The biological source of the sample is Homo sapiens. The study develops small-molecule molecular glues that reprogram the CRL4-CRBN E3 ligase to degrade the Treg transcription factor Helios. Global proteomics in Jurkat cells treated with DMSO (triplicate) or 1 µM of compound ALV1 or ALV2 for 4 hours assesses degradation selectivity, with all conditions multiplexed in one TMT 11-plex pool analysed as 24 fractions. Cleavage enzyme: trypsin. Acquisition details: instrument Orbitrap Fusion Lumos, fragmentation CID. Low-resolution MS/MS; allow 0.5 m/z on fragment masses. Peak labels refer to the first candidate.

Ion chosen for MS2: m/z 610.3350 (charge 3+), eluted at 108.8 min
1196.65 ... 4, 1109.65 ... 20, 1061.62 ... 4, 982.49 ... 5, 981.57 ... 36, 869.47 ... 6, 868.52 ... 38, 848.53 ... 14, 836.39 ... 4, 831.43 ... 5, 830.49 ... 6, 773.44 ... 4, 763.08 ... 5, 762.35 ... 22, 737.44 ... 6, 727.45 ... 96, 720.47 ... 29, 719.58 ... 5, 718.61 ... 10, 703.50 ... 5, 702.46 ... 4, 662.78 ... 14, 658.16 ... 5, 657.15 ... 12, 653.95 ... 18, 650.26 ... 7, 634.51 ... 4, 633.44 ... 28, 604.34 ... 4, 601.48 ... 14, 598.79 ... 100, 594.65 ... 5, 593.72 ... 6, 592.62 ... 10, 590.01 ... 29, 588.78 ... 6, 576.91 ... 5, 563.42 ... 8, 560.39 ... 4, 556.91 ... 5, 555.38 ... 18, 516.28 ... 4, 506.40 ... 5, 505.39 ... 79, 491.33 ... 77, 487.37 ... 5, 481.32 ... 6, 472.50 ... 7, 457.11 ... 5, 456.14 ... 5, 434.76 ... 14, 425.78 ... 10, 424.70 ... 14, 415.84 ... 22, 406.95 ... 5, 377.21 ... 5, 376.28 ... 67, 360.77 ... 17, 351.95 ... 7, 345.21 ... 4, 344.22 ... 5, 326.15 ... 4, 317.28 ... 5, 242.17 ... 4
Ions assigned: 317.28 y3^2+ | 360.77 y4^2+ | 376.28 y1 | 377.21 y1 iso1 | 424.70 y5^2+ | 434.76 b6^2+ | 481.32 y6^2+ | 487.37 y2-H2O | 491.33 b7^2+ | 505.39 y2 | 506.40 y2 iso1 | 555.38 b8^2+ | 563.42 b3 | 590.01 b9-H2O^2+ | 598.79 b9^2+ | 633.44 y3 | 634.51 y3 iso1 | 653.95 b10-H2O^2+ | 662.78 b10^2+ | 702.46 y4-H2O | 703.50 y4-NH3 | 718.61 b11-H2O^2+ | 720.47 y4 | 727.45 b11^2+ | 737.44 b5 | 830.49 y5-H2O | 848.53 y5 | 868.52 b6 | 869.47 b6 iso1 | 981.57 b7 | 982.49 b7 iso1 | 1109.65 b8 | 1196.65 b9
Sequence: (tmt)-YGISSMIQSQEK(tmt) [99%]
Modified residues: a TMT 6/10/11-plex tag on the N-terminus and a TMT 6/10/11-plex tag on K12; Elemental formula: C74[13C]8H135N17[15N]2O25S; Monoisotopic mass: 1827.9806 Da; Error: +1.4 ppm; Share of listed intensity explained: 79%; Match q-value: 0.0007; Organism: Homo sapiens; Order not shown by the fragments: Y1-I3